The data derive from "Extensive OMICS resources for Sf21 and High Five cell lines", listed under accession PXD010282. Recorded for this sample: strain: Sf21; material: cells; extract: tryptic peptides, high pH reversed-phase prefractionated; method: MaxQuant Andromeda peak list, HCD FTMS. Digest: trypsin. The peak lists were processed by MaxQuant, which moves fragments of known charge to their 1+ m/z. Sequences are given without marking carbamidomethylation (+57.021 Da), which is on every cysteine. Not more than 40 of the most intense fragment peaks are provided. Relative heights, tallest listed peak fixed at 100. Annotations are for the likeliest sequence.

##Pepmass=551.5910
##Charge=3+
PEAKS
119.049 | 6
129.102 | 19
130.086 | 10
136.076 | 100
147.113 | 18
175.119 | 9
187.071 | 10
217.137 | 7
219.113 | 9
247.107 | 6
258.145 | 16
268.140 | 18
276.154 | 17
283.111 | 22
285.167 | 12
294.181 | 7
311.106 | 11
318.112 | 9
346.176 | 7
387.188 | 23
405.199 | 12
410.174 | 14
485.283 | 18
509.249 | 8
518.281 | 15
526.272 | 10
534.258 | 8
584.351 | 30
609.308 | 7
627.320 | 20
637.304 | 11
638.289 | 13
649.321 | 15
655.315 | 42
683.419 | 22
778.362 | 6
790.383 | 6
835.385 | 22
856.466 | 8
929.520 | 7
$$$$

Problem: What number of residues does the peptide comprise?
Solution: 14 residues in total.

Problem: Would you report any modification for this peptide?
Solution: No reportable modification.

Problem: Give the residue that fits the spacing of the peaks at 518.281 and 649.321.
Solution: The gap comes to 131.040. The residue that fits is methionine (M), residue mass 131.040.

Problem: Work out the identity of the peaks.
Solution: y1 +K at 147.11; y2 +E at 276.15; y3 +E at 405.20; y4 +I at 518.28; y5 +M at 649.32; y6 +E at 778.36; y7 +G at 835.39; b2 +QR at 285.17; b5 +PGS at 526.27; b6 +E at 655.32; y1-H2O at 129.10; y1-NH3 at 130.09; y2-H2O at 258.15; y3-H2O at 387.19; b2-NH3 at 268.14; b5-NH3 at 509.25; b6-H2O at 637.30; b6-NH3 at 638.29; a6 at 627.32; internal GE at 187.07; internal GEM at 318.11; Imm-Y at 136.08

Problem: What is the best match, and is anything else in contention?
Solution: QRPGSEYGEMIEEK, probability 0.99

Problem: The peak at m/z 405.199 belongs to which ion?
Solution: Ion y3 is the peak at m/z 405.199: the last 3 residues (EEK), charge 1+.

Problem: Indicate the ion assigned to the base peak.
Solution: You are looking at Imm-Y at m/z 136.076, which corresponds to the immonium ion of tyrosine.

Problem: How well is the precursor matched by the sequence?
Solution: The calculated m/z equals 551.5910; accordingly, the error equals 0.0 ppm.

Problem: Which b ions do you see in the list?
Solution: b2, b5 and b6.